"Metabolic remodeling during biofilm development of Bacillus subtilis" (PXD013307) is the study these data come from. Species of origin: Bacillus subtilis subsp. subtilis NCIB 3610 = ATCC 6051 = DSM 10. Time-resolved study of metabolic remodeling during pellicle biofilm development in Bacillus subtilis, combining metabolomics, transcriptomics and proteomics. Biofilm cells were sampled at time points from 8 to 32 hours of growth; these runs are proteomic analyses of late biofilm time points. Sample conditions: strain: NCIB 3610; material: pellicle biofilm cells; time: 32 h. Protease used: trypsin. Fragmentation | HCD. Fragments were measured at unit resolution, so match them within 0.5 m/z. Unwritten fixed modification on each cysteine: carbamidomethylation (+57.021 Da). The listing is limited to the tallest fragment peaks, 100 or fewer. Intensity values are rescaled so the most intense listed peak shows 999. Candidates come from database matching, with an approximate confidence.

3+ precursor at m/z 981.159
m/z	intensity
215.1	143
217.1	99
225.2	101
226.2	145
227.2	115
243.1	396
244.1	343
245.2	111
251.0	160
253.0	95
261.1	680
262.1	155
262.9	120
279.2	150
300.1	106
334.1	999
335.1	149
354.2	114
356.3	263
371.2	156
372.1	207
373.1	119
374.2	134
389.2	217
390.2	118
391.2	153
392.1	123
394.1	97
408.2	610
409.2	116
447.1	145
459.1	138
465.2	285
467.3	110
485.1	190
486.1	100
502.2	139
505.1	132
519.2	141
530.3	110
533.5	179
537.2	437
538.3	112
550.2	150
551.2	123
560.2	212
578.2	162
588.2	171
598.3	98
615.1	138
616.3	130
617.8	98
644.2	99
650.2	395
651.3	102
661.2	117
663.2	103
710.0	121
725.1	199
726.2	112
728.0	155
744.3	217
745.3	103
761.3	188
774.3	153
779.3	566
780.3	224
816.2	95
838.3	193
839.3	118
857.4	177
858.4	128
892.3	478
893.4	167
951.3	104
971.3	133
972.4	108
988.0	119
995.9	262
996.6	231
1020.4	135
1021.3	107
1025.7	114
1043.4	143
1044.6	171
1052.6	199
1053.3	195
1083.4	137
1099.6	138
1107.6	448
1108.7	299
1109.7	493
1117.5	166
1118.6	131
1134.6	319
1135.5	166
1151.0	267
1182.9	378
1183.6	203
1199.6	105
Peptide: ADFMLM[+15.9949]ILRPTMEELNQIELEFNK (0.99)
Mods: oxidation on M6 | Monoisotopic mass: 2940.4435 Da | Backbone bonds with an ion: 13 of 23 | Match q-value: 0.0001 | From protein: Coproheme decarboxylase (chdC, P39645) | Position in protein: 74-97
Assignments: y2 at 261.1 | y3 at 408.2 | y4 at 537.2 | y5 at 650.2 | y6 at 779.3 | y7 at 892.3 | y9 at 1134.6 | y16++ at 995.9 | y17++ at 1052.6 | y19++ at 1182.9 | b3 at 334.1 | b4 at 465.2 | b5 at 578.2 | b7 at 838.3 | b9 at 1107.6 | b17++ at 1025.7 | y2-H2O at 243.1 | y3-NH3 at 391.2 | y4-H2O at 519.2 | b4-H2O at 447.1 | b5-H2O at 560.2 | y3 isotope at 409.2 | y4 isotope at 538.3 | y5 isotope at 651.3 | y6 isotope at 780.3 | b7 isotope at 839.3 | y7 isotope at 893.4 | b9 isotope at 1108.7 | y9 isotope at 1135.5